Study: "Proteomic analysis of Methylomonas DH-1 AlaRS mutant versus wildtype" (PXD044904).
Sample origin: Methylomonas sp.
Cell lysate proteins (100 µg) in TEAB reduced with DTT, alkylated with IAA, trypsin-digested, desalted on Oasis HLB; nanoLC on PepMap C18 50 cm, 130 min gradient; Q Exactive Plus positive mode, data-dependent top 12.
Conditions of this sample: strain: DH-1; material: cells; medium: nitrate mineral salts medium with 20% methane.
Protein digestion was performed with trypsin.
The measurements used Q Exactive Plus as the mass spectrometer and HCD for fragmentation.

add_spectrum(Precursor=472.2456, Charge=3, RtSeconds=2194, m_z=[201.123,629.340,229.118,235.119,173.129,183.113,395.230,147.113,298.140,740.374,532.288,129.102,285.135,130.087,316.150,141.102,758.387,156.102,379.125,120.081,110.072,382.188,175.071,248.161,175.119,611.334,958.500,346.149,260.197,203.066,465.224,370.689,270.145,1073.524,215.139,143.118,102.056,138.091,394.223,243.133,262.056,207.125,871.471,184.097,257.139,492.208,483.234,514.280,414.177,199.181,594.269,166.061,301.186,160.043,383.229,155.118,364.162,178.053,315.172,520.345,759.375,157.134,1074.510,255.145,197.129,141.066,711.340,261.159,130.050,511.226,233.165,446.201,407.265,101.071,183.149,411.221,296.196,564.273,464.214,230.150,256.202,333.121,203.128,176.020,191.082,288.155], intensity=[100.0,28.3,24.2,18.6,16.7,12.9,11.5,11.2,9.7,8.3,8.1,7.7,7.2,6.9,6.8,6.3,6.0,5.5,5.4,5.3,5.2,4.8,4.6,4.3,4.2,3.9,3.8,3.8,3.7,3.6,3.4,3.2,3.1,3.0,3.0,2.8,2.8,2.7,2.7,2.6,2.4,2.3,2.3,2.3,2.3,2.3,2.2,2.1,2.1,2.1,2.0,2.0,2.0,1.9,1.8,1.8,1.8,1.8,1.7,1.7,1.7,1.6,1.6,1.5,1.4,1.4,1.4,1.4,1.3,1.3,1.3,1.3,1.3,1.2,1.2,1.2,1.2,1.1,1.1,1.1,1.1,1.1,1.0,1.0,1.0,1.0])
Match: DLLDSIEPHFTK
Estimated probability: 70%
Could also be: DILDSIEPHFTK (25%)
Peak annotations (best match):
a2	201.123
y5	629.340
b2	229.118
internal-PH	235.119
y3	395.230
y1	147.113
internal-LDS-H2O	298.140
y6-H2O	740.374
y4	532.288
y1-H2O	129.102
internal-HF	285.135
y1-NH3	130.087
internal-LDS	316.150
y6	758.387
imm F	120.081
imm H	110.072
internal-PHF	382.188
internal-DS-CO	175.071
y2	248.161
y5-H2O	611.334
y8	958.500
internal-EPH-H2O	346.149
internal-DS	203.066
y6-H2O^2+	370.689
y9	1073.524
internal-IE-CO	215.139
imm E	102.056
internal-IE	243.133
internal-PH-CO	207.125
y7	871.471
internal-HF-CO	257.139
internal-PHFT	483.234
y4-H2O	514.280
internal-EPH	364.162
y5^2+	315.172
internal-EPHF	511.226
y2-H2O	230.150